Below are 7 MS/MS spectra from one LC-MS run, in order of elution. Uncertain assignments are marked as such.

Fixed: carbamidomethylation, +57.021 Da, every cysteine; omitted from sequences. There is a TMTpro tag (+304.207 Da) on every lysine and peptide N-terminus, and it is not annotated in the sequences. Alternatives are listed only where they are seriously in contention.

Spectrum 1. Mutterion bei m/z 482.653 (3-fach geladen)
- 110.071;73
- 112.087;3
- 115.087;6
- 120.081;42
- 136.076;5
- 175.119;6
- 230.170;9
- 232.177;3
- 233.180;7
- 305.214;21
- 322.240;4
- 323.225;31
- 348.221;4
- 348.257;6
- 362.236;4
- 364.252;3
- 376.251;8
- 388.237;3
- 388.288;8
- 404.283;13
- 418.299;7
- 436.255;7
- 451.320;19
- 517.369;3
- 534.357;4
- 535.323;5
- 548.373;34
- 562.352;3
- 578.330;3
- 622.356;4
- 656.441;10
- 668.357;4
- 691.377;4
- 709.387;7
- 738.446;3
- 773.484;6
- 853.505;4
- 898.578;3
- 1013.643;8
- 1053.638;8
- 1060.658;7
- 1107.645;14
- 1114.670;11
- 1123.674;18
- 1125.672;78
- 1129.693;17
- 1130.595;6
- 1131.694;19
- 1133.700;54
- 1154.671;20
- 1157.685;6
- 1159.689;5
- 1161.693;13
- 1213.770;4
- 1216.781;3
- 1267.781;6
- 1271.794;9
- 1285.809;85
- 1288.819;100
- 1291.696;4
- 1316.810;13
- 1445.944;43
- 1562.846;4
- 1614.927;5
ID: VIRPQPK
Posterior probability: 0.80
Neutral mass: 1444.937 Da
Ion assignments: y1 = 451.320 | y2 = 548.373 | y4 = 773.484 | b1 = 404.283 | b2 = 517.369 | b5 = 898.578 | b3-NH3 = 656.441 | p = 1445.944 | immonium R-NH3 = 112.087 | cleaved tag = 305.214

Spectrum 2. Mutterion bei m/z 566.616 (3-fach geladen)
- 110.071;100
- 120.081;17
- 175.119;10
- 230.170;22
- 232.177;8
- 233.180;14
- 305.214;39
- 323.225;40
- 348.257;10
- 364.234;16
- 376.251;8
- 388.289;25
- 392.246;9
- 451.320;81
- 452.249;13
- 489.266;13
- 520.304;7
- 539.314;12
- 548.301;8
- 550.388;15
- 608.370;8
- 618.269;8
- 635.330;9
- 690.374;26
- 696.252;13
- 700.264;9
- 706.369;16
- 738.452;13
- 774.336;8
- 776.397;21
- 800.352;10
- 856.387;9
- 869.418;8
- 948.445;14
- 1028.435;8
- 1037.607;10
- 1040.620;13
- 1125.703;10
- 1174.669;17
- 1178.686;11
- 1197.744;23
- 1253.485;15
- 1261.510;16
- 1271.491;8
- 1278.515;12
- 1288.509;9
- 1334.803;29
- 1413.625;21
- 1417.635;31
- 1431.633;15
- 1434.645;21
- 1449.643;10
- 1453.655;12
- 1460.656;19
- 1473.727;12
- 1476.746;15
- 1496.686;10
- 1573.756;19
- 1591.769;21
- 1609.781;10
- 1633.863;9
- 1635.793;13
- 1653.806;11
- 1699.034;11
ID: no peptide assigned
Neutral mass: 1696.826 Da

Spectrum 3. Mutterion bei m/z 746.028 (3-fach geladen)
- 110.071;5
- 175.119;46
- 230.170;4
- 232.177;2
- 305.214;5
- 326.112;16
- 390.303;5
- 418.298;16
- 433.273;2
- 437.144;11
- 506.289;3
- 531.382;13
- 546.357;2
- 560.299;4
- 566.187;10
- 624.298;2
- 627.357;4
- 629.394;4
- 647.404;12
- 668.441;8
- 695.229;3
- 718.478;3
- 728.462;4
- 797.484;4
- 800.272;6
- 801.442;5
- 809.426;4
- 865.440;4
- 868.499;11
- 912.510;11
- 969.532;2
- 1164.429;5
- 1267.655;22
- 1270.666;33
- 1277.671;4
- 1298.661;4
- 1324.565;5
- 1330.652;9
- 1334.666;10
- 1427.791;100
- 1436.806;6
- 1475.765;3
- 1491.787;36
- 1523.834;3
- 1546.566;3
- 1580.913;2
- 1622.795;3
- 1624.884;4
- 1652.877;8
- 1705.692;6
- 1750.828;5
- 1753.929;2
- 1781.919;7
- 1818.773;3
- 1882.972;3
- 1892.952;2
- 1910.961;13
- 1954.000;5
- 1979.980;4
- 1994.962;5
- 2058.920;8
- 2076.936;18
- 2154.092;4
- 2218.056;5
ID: not identified
Neutral mass: 2235.062 Da

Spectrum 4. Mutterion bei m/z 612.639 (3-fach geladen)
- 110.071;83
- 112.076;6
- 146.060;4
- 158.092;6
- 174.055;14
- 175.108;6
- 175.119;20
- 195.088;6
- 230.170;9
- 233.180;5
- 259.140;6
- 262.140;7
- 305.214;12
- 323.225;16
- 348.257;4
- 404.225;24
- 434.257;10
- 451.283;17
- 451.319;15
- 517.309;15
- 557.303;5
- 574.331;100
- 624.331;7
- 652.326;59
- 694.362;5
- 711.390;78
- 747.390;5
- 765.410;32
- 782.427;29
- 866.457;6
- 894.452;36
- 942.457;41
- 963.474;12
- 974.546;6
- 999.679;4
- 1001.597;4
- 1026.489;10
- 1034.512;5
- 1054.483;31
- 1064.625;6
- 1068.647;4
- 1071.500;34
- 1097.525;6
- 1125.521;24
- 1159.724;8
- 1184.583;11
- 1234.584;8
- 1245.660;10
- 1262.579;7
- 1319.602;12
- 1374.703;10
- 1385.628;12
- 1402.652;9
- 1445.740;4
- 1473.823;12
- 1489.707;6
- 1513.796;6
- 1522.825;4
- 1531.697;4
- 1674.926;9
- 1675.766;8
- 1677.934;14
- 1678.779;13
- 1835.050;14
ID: none found
Neutral mass: 1834.895 Da

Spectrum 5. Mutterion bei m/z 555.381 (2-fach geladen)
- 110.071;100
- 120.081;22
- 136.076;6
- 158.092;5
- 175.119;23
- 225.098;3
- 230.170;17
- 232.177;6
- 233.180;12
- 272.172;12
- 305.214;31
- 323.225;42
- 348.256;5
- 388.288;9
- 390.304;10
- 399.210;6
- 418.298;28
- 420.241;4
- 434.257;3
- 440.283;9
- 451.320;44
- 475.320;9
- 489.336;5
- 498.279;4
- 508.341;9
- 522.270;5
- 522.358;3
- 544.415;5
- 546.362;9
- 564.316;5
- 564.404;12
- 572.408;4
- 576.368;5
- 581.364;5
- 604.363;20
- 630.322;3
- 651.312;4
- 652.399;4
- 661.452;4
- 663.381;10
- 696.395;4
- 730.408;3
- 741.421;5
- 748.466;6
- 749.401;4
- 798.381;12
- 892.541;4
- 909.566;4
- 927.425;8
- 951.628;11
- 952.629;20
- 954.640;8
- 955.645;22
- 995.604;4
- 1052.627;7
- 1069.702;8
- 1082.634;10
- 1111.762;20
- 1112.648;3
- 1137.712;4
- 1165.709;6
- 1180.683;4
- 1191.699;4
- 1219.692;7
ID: unknown
Neutral mass: 1108.747 Da

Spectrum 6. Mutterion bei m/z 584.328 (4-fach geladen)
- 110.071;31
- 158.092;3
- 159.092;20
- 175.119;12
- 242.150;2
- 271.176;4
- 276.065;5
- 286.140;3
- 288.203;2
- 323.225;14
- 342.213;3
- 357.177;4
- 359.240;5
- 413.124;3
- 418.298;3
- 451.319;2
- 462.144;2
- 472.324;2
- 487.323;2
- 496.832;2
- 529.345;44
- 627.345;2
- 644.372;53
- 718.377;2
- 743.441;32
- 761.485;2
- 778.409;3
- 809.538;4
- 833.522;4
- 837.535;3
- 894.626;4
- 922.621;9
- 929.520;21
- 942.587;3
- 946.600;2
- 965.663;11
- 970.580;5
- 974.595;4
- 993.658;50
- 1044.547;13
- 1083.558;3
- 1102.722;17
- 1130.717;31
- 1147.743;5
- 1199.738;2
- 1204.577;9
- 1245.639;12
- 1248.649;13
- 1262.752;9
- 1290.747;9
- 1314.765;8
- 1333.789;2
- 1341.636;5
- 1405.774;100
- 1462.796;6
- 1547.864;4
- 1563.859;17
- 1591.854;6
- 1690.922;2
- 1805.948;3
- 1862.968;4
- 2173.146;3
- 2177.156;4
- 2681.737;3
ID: no reliable match
Neutral mass: 2333.283 Da

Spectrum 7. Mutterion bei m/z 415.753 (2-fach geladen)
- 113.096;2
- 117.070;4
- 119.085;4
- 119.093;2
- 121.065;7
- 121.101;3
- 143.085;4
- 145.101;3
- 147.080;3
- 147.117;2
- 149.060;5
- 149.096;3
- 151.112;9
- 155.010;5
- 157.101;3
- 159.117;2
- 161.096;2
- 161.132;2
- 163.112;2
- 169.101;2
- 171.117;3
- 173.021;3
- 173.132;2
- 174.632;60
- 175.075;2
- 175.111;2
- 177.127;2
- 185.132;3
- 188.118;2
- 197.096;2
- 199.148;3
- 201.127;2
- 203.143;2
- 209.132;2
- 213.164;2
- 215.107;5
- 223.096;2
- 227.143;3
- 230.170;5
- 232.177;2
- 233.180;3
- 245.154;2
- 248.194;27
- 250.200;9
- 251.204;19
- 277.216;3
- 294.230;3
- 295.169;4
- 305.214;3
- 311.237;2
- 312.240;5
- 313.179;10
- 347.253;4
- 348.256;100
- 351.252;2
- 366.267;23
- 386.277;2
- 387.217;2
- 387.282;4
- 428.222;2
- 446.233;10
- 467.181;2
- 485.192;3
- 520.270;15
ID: unknown
Neutral mass: 829.491 Da

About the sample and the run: Species: Rattus norvegicus. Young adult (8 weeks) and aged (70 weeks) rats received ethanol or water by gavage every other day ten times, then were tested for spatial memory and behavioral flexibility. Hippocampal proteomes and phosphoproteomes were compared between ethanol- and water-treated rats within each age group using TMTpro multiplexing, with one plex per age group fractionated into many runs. Sample details: material: hippocampus; time: aged (70 weeks old at start); tmt mix: ethanol gavage and water gavage rats; fraction: 19. Proteins were subjected to digestion with trypsin. MS/MS acquired on Q Exactive HF.